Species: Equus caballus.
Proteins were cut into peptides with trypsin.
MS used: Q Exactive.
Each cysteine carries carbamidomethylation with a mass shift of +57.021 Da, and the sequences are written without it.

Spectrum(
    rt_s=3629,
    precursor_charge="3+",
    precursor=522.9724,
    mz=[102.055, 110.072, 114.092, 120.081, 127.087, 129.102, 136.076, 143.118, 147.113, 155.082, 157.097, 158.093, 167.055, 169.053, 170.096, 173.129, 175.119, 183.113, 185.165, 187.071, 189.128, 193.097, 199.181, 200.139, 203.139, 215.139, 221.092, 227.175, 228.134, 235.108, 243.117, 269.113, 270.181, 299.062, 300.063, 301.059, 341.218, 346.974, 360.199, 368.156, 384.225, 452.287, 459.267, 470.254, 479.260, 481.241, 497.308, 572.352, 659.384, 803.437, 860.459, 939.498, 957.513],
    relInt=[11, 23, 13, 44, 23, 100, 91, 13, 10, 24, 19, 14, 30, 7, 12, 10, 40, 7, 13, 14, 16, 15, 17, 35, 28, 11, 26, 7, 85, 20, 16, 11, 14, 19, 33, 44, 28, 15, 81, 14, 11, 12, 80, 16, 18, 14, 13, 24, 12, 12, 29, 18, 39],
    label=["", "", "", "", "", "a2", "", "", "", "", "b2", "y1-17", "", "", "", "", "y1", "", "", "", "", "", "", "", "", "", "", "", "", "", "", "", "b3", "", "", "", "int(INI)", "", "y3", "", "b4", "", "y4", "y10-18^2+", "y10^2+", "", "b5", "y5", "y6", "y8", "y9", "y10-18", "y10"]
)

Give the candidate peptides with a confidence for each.
GVINILPGSGSLVGQR
Reliability: 99%